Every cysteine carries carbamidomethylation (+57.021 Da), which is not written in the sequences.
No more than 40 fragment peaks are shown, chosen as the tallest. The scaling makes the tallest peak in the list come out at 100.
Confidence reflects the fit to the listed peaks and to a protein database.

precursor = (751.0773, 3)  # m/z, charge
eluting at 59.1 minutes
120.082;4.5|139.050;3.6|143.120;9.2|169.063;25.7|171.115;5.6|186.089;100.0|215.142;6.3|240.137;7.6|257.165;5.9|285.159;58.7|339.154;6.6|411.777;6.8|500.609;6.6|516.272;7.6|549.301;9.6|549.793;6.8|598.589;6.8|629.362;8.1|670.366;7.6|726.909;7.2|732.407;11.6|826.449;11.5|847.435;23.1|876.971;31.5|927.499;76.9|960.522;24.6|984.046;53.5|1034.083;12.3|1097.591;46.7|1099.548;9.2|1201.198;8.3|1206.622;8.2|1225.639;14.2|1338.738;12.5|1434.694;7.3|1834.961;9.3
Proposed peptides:
* ANVLTTEALLQHLDSALQASR (confident, 99%)
PTMs: none
Ions assigned:
mz,ion
186.089,b2
927.499,y17 2+
285.159,b3
984.046,y18 2+
1097.591,y10
876.971,y16 2+
169.063,b2-NH3
960.522,y9
847.435,y8
1225.639,y11
1338.738,y12
732.407,y7
826.449,y15 2+
215.142,internal LT
257.165,a3

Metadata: Source species: Homo sapiens. Fragmentation used: HCD.